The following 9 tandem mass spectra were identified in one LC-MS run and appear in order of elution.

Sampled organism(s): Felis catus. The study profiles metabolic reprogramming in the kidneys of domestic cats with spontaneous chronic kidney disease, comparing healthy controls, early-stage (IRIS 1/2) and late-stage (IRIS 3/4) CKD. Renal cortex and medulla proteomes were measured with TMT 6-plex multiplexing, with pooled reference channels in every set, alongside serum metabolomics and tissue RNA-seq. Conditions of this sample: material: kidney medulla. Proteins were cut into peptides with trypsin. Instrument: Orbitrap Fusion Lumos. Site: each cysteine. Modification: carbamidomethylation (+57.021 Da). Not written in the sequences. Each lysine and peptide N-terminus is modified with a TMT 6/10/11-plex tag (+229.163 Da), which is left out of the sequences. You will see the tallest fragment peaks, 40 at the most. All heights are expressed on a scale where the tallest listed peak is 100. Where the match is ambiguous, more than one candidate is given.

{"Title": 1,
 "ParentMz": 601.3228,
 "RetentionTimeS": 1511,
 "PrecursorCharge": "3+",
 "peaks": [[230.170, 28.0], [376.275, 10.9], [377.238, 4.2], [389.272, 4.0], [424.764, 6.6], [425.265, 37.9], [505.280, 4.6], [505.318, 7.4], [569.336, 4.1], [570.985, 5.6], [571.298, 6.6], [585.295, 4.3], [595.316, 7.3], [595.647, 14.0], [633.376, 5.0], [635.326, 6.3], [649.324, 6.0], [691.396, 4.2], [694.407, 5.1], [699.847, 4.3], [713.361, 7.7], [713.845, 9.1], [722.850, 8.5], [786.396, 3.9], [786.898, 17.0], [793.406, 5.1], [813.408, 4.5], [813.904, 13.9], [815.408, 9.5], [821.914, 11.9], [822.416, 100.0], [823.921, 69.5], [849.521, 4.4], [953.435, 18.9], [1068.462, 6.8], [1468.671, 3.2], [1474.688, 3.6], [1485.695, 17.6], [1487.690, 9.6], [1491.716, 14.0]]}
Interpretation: FKDCCQEK (prob. 99%)
Mods: only the fixed ones; Molecular formula: C69[13C]12H131N16[15N]3O22S2; Calculated monoisotopic mass: 1800.9471 Da; Precursor mass error: -0.3 ppm; Precursor neutral mass: 1800.947 Da; Stretches of unproven order: none
Fragment ions:
mz,ion
230.170,intact tag
376.275,y1+
377.238,b1+
425.265,b3++
505.280,b4++
505.318,y2+
585.295,b5++
595.316,precursor-H2O+++
595.647,precursor-NH3+++
633.376,y3+
649.324,b6++
713.361,y7++
713.845,b7++
793.406,y4+
849.521,b3+
953.435,y5+
1068.462,y6+

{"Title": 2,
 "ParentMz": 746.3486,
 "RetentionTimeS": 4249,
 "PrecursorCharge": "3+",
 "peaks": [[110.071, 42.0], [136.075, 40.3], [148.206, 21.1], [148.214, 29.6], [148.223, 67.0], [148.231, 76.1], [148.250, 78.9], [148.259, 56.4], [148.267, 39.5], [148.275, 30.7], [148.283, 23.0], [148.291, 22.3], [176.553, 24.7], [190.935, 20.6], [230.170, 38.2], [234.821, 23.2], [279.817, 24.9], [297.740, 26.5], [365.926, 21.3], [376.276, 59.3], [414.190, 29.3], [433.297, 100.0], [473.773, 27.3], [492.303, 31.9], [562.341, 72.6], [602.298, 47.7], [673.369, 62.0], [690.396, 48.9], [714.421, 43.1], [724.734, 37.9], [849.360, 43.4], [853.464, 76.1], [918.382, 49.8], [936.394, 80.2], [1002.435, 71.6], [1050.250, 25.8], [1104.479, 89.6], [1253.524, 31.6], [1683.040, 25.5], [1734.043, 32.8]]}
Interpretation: ADGESCSVSMMYQEGK (prob. 99%)
Mods: only the fixed ones; Molecular formula: C86[13C]8H151N21[15N]2O33S3; Calculated monoisotopic mass: 2236.0216 Da; Precursor mass error: +1.1 ppm; Precursor neutral mass: 2236.024 Da; Stretches of unproven order: A1-E4, S5-C6, V8-M10
Fragment ions:
mz,ion
136.075,imm. Y
230.170,intact tag
376.276,y1+
433.297,y2+
562.341,y3+
602.298,b4+
673.369,y4-NH3+
690.396,y4+
849.360,b6+
853.464,y5+
918.382,b7-H2O+
936.394,b7+
1104.479,b9-H2O+
1253.524,b10+

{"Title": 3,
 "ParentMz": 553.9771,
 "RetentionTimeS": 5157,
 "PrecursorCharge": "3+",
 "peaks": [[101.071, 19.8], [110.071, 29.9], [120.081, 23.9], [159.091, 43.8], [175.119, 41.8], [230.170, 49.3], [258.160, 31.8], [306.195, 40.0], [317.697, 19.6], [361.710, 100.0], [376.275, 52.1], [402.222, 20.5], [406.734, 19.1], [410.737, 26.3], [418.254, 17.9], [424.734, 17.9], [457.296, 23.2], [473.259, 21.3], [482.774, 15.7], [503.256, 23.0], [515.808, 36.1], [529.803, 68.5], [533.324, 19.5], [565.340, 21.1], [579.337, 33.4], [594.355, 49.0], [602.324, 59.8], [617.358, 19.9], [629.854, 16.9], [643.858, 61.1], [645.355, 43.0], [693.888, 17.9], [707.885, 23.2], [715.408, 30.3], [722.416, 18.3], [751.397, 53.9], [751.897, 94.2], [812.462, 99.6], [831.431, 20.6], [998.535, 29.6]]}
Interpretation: ERFWPLVEQAR (prob. 99%)
Mods: only the fixed ones; Molecular formula: C74[13C]4H119N20[15N]O19; Calculated monoisotopic mass: 1658.9096 Da; Precursor mass error: -0.1 ppm; Precursor neutral mass: 1658.909 Da; Stretches of unproven order: E1-R2
Fragment ions:
mz,ion
101.071,imm. Q
120.081,imm. F
159.091,imm. W
175.119,y1+
230.170,intact tag
258.160,b2++
406.734,y7++
424.734,b4++
473.259,b5++
503.256,y4+
529.803,b6++
579.337,b7++
602.324,y5+
643.858,b8++
645.355,b3-NH3+
707.885,b9++
715.408,y6+
812.462,y7+
831.431,b4-NH3+
998.535,y8+

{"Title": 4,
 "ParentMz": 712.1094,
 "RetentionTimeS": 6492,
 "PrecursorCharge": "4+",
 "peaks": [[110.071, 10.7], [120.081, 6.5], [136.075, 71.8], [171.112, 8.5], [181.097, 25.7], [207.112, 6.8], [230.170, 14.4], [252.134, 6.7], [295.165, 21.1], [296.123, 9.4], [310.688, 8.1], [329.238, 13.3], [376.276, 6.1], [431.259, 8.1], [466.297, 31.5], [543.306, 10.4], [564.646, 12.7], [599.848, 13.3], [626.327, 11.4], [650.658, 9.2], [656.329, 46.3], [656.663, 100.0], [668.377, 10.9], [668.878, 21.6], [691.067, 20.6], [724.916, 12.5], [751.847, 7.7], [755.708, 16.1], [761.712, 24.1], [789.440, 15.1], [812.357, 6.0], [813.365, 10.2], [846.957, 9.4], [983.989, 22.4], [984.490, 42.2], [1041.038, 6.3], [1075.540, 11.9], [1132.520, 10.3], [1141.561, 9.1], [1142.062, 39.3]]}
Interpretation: VHPGIQSHIHIENCDLSDPTAYL (prob. 99%)
Mods: only the fixed ones; Molecular formula: C122[13C]4H194N33[15N]O39S; Calculated monoisotopic mass: 2844.4068 Da; Precursor mass error: +0.6 ppm; Precursor neutral mass: 2844.408 Da; Stretches of unproven order: P3-G4, I5-Q6, S7-H8, C14-D15, L16-D18, P19-A21, Y22-L23
Fragment ions:
mz,ion
110.071,imm. H
136.075,imm. Y
171.112,internal-GI
230.170,intact tag
295.165,y2+
310.688,b4++
329.238,b1+
431.259,b6++
466.297,b2+
543.306,b8++
564.646,b13+++
599.848,b9++
656.329,b15+++
656.663,b15+++ isotope
668.377,b10++
724.916,b11++
789.440,b12++
983.989,b15++
984.490,b15++ isotope
1075.540,b17-NH3++
1141.561,b18++

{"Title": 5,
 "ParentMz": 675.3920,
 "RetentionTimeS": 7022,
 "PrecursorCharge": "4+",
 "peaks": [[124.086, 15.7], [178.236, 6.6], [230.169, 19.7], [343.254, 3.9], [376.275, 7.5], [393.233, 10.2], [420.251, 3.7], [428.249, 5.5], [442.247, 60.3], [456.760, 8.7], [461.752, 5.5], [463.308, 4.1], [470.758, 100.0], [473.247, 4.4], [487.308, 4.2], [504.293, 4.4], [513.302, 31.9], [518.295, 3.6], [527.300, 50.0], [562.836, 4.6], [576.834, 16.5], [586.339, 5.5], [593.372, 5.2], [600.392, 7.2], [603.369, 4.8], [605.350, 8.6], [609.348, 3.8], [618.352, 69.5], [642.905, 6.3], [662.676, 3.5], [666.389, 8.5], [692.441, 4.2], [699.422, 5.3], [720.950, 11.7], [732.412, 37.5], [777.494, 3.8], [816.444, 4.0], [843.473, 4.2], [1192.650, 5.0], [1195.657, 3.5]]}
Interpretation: VFEPNEEALGVVLHKDSK (prob. 90%)
Mods: only the fixed ones; Molecular formula: C114[13C]12H203N26[15N]3O35; Calculated monoisotopic mass: 2697.5310 Da; Precursor mass error: +2.9 ppm; Precursor neutral mass: 2697.539 Da; Stretches of unproven order: V1-E3, E6-A8, L13-D16
Fragment ions:
mz,ion
230.169,intact tag
376.275,y1+
463.308,y2+
593.372,y6++
605.350,b3+
642.905,y7++
666.389,y14+++
692.441,y8++
720.950,y9++
777.494,y10++
816.444,b5+

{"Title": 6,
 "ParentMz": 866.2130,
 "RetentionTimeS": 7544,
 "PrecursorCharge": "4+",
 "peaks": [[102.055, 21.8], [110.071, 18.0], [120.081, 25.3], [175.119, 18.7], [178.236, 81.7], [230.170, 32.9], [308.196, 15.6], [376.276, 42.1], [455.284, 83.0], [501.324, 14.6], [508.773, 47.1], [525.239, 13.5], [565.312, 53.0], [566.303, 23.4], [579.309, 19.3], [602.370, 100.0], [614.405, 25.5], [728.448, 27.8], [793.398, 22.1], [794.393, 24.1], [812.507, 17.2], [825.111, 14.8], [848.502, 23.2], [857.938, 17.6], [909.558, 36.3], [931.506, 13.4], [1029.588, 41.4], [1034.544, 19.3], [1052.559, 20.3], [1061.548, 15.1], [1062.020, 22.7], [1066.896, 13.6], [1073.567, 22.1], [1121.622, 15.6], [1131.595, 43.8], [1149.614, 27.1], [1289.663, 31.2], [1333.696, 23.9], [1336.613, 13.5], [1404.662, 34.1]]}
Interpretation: VATLNSEEESDPPTYKDAFPPLPEK (prob. 90%)
Mods: only the fixed ones; Molecular formula: C148[13C]12H248N31[15N]3O50; Calculated monoisotopic mass: 3460.8222 Da; Precursor mass error: +0.2 ppm; Precursor neutral mass: 3460.823 Da; Stretches of unproven order: V1-T3, S6-E8, E9-D11, P12-F19, P21-L22, P23-E24
Fragment ions:
mz,ion
102.055,imm. E
120.081,imm. F
230.170,intact tag
308.196,internal-PPL
376.276,y1+
455.284,y6++
501.324,b3+
602.370,y3+
614.405,b4+
728.448,b5+
812.507,y5+
909.558,y6+
931.506,internal-PPTYKD
1029.588,y14++
1073.567,b8+
1121.622,y16-H2O++
1404.662,b11+

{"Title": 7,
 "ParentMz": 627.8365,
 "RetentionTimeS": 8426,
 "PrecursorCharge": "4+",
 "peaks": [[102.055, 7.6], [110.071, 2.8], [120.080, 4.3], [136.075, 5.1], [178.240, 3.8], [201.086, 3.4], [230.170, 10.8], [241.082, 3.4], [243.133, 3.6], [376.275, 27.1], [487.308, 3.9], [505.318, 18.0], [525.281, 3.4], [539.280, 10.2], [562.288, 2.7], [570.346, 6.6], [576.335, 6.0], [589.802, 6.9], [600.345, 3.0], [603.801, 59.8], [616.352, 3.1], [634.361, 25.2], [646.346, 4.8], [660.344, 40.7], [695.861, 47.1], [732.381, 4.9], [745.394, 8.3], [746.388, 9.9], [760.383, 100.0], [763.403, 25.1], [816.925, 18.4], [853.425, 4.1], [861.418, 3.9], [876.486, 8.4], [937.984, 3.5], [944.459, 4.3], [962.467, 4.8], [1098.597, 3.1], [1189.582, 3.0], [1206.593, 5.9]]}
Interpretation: RFEETGQELAELLEEEK (prob. 99%)
Mods: only the fixed ones; Molecular formula: C104[13C]8H180N24[15N]2O38; Calculated monoisotopic mass: 2507.3161 Da; Precursor mass error: +0.3 ppm; Precursor neutral mass: 2507.317 Da; Stretches of unproven order: R1-Q7
Fragment ions:
mz,ion
102.055,imm. E
120.080,imm. F
201.086,internal-AE
230.170,intact tag
243.133,internal-EL
376.275,y1+
487.308,y2-H2O+
505.318,y2+
539.280,b7++
603.801,b8++
616.352,y3-H2O+
634.361,y3+
660.344,b9++
695.861,b10++
745.394,y4-H2O+
760.383,b11++
763.403,y4+
816.925,b12++
876.486,y5+
937.984,b14++
1206.593,b8+

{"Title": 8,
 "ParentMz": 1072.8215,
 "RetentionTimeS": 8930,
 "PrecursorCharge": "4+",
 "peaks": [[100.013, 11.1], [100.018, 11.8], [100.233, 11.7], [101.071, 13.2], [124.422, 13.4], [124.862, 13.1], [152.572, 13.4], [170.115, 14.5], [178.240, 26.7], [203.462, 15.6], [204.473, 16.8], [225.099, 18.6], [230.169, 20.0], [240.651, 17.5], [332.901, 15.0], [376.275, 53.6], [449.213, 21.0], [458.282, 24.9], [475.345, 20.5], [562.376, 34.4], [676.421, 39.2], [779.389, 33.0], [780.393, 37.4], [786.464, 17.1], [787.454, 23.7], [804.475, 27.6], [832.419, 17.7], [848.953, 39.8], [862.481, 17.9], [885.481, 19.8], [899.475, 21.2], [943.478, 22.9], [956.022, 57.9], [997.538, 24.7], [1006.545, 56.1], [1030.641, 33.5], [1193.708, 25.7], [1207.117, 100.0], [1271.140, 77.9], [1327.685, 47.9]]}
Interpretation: IDEPLEGSEDRIITITGTQDQIQNAQYLLQNSVK (prob. 90%)
Mods: only the fixed ones; Molecular formula: C180[13C]8H309N47[15N]2O64; Calculated monoisotopic mass: 4287.2640 Da; Precursor mass error: -1.7 ppm; Precursor neutral mass: 4287.257 Da; Stretches of unproven order: I1-D2, E3-I13, G17-D20, Q23-Q26
Fragment ions:
mz,ion
101.071,imm. Q
230.169,intact tag
376.275,y1+
458.282,b2+
475.345,y2+
562.376,y3+
676.421,y4+
786.464,y5-H2O+
787.454,y5-NH3+
804.475,y5+
848.953,b13++
899.475,b14++
956.022,b15++
997.538,b16-H2O++
1006.545,b16++
1030.641,y7+
1193.708,y8+
1207.117,b20++
1271.140,b21++
1327.685,b22++

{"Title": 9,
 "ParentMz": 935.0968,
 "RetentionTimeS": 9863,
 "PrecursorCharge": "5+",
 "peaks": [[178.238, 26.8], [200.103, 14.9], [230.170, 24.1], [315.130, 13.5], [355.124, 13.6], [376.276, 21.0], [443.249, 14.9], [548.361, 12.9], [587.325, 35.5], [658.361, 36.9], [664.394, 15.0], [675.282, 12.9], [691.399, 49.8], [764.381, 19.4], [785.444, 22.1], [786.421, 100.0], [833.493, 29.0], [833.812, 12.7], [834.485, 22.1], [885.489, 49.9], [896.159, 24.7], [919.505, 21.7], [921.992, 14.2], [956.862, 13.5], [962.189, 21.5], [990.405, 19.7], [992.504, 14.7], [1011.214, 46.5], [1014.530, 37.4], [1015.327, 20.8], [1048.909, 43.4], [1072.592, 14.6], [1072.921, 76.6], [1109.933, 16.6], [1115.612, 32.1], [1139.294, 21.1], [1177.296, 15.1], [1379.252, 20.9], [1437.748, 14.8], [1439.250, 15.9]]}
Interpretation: IDEAQVEQDAQALFQAGELKWGTDEEKFITIFGTR (prob. 90%)
Mods: only the fixed ones; Molecular formula: C202[13C]12H331N48[15N]3O65; Calculated monoisotopic mass: 4670.4477 Da; Precursor mass error: -0.0 ppm; Precursor neutral mass: 4670.448 Da; Stretches of unproven order: I1-E3, D9-Q11, A16-E18, L19-W21, G22-D24, E25-R35
Fragment ions:
mz,ion
200.103,internal-AQ
230.170,intact tag
315.130,internal-QDA
587.325,b3+
658.361,b4+
785.444,y11++
786.421,b5+
833.812,y17+++
885.489,b6+
919.505,y20+++
921.992,y14++
962.189,y21+++
1011.214,y22+++
1014.530,b7+
1048.909,y23+++
1072.592,y24+++
1177.296,y27+++